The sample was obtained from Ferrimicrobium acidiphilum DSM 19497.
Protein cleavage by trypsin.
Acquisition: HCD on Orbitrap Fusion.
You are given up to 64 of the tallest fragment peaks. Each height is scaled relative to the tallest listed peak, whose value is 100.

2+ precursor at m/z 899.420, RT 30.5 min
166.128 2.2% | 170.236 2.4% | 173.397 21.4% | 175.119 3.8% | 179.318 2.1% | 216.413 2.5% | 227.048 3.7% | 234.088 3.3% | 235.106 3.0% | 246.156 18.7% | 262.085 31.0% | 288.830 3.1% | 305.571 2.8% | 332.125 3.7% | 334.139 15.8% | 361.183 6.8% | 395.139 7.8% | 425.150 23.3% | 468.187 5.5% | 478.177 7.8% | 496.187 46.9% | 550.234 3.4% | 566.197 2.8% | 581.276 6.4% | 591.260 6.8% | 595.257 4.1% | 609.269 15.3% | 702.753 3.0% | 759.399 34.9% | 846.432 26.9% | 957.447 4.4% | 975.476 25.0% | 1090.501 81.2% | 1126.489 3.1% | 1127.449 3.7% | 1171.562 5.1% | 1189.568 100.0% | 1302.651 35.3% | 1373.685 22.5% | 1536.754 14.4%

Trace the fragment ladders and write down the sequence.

The precursor ion at m/z 899.420 carries charge 2+, so its neutral mass is 1796.825 Da.

y series | from C-terminus | start H2O + H+ (19.018):
y1 175.119: +156.101 = R
y2 246.156: +71.037 = A
y3 361.183: +115.027 = D
y(n) 759.399: +398.216 = an unread stretch
y(n) 846.432: +87.033 = S
y(n) 975.476: +129.044 = maybe E
y(n) 1090.501: +115.025 = D
y(n) 1189.568: +99.067 = V
y(n) 1302.651: +113.083 = L/I
y(n) 1373.685: +71.034 = A
y(n) 1536.754: +163.069 = Y
Interval from the last y ion to the full peptide (MH+): 261.08 = a gap, perhaps C(+57.02) + T, or M(+15.99) + N

The b ladder begins at 1.007 (a proton) and is read from the N-terminus:
b2 262.085: +261.078 = a gap, perhaps C(+57.02) + T, or M(+15.99) + N
b3 425.150: +163.065 = Y
b4 496.187: +71.037 = A
b5 609.269: +113.082 = L/I

That gives [261.078 Da]YALVD[129.044 Da]S[398.216 Da]DAR; these steps do not settle the rest. Any L could be I.

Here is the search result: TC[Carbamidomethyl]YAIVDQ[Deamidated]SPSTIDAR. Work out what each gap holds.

The gap of 261.078 is TC[Carbamidomethyl], calculated 261.078.
The gap of 129.044 is Q[Deamidated], calculated 129.043.
The gap of 398.216 is PSTI, calculated 398.217.
Whole peptide: calculated 1796.825 Da, measured 1796.825.

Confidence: 99%
Peak labels: 175.119: y1, 234.088: a2, 235.106: int YA, 246.156: y2, 262.085: b2, 361.183: y3, 395.139: int C[Carbamidomethyl]YA, 425.150: b3, 478.177: b4-H2O, 496.187: b4, 581.276: a5, 591.260: b5-H2O, 609.269: b5, 759.399: y7, 846.432: y8, 975.476: y9, 1090.501: y10, 1171.562: y11-H2O, 1189.568: y11, 1302.651: y12, 1373.685: y13, 1536.754: y14